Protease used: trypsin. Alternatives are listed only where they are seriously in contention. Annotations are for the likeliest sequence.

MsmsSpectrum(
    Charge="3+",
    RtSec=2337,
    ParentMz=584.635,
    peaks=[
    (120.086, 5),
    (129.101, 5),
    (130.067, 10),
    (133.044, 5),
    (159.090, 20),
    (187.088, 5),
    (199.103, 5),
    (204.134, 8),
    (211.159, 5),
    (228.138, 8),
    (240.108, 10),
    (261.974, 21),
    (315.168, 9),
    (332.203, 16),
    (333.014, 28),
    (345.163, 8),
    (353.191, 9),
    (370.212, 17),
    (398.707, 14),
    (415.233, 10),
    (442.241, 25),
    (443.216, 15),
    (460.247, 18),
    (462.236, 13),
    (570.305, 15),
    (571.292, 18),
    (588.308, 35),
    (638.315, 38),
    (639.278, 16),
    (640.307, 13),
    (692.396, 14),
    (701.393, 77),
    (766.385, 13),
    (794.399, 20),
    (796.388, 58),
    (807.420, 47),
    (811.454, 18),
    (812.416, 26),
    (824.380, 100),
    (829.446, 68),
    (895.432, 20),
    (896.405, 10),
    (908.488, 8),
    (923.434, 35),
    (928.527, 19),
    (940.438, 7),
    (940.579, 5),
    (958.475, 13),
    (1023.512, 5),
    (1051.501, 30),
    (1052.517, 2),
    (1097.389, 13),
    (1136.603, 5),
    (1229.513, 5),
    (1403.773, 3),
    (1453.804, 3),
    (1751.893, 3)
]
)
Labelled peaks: 204.134 is y2 +GK; 332.203 is y3 +Q; 460.247 is y4 +Q; 588.308 is y5 +Q; 701.393 is y6 +L; 829.446 is y7 +Q; 415.233 is y7++; 928.527 is y8 +V; 638.315 is b6; 824.380 is b7 +W; 923.434 is b8 +V; 462.236 is b8++; 1051.501 is b9 +Q; 129.101 is y1-H2O; 315.168 is y3-NH3; 442.241 is y4-H2O; 443.216 is y4-NH3; 571.292 is y5-NH3; 812.416 is y7-NH3; 766.385 is b13-NH3++; 794.399 is b14-H2O++; 796.388 is a7; 1023.512 is a9; 1751.893 is precursor; 370.212 is int QLQ; 159.090 is imm. W; 1052.517 is b9 iso1
Possible peptides:
1) RFGYGGWVQLQQQGK - 99%
Molecular formula: C80H118N24O21; Monoisotopic mass: 1750.8903 Da; Backbone bonds with an ion: 8 of 14; Measured neutral mass: 1750.883 Da